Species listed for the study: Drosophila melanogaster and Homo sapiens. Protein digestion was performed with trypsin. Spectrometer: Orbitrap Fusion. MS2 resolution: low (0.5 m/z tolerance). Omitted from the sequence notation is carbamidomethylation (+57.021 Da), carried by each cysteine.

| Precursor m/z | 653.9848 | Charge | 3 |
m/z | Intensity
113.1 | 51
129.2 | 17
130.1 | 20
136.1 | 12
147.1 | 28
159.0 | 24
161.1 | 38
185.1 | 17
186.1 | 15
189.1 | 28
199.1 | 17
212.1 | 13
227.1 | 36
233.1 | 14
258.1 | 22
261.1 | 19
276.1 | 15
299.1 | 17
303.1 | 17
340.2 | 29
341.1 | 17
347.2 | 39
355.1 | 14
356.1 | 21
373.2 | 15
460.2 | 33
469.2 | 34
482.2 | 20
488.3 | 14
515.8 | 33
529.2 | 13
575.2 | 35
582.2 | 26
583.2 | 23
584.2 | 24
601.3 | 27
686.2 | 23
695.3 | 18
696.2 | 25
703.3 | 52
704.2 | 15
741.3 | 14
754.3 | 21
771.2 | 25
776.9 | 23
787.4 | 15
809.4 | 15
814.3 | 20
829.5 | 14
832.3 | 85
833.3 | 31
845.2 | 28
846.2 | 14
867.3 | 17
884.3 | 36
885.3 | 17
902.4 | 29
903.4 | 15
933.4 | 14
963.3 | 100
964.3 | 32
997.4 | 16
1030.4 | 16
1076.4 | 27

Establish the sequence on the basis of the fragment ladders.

The neutral mass of the precursor (m/z 653.9848, 3+) is 1958.933 Da.

y ions: C-terminus first, starting mass water plus a proton (19.018):
y1 147.1: +128.1 = K/Q
y2 276.1: +129.0 = E
y3 347.2: +71.1 = A
y4 460.2: +113.0 = L/I
y5 575.2: +115.0 = D
y6 703.3: +128.1 = K/Q
y7 832.3: +129.0 = E
y8 963.3: +131.0 = M
y9 1076.4: +113.1 = L/I
From the end of the y ladder to the whole peptide (MH+): 883.5 = a gap, not read here

b fragments, read from the N-terminus, starting with one proton (1.007):
b2 189.1: +188.1 = maybe G + M, or S + T; order not shown
b3 303.1: +114.0 = N
b5 529.2: +226.1 = maybe E + P, or L/I + L/I; order not shown
b7 771.2: +242.0 = maybe E + L/I, or K/Q + N; order not shown
b8 884.3: +113.1 = L/I
b9 997.4: +113.1 = L/I

So far the sequence reads <gap 188.1>N<gap 226.1><gap 242.0>LLME(K/Q)DLAE(K/Q), with masses in place of the unread parts. Each L may be isoleucine.

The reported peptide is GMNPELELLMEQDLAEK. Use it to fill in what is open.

- GM: calculated 188.062, observed 188.1
- PE: calculated 226.095, observed 226.1
- LE: calculated 242.127, observed 242.0
Total: 1958.933 Da calculated, 1958.933 Da from the precursor.

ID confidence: confident, 99%
Matched peaks:
mz,ion
147.1,y(1)
161.1,a(2)
189.1,b(2)
258.1,y(2)-H2O
276.1,y(2)
303.1,b(3)
347.2,y(3)
460.2,y(4)
482.2,y(8) 2+
529.2,b(5)
575.2,y(5)
686.2,y(6)-NH3
703.3,y(6)
704.2,y(6) M+1
771.2,b(7)
814.3,y(7)-H2O
829.5,y(14) 2+
832.3,y(7)
833.3,y(7) M+1
884.3,b(8)
885.3,b(8) M+1
963.3,y(8)
964.3,y(8) M+1
997.4,b(9)
1076.4,y(9)